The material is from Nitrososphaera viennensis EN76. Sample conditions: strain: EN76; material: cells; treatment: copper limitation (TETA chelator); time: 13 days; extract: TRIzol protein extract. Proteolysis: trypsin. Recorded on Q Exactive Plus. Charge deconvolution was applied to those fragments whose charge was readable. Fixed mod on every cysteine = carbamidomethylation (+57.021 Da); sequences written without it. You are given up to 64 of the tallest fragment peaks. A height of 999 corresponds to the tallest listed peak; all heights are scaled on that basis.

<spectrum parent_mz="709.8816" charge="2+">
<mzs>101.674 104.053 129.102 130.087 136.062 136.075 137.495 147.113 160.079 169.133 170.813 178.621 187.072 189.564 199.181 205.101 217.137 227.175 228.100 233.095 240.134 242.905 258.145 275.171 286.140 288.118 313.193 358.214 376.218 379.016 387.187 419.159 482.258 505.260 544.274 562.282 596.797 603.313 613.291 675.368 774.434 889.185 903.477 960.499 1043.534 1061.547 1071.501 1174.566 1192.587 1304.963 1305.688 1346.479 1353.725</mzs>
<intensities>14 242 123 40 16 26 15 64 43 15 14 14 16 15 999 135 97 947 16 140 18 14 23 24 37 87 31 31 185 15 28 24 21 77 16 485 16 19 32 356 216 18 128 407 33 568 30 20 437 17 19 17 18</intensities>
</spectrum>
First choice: LLMTGEVIGETQK (99%)
Modified residues: none
Formula: C61H107N15O21S
Mass error: -0.0 ppm
Matched intensity: 91%
Neutral mass: 1417.749 Da
Annotated peaks: y1 at 147.113, y2 at 275.171, y3 at 376.218, y4 at 505.260, y5 at 562.282, y6 at 675.368, y7 at 774.434, y8 at 903.477, y9 at 960.499, y10 at 1061.547, y11 at 1192.587, y11^2 at 596.797, b2 at 227.175, b3 at 358.214, b10 at 1043.534, y1-18 at 129.102, y1-17 at 130.087, y2-17 at 258.145, y5-18 at 544.274, y11-18 at 1174.566, a2 at 199.181, int. GE at 187.072, int. MT-28 at 205.101, int. MT at 233.095, int. GEV at 286.140, int. TGE at 288.118, int. TGEV at 387.187, int. MTGE at 419.159, immonium M at 104.053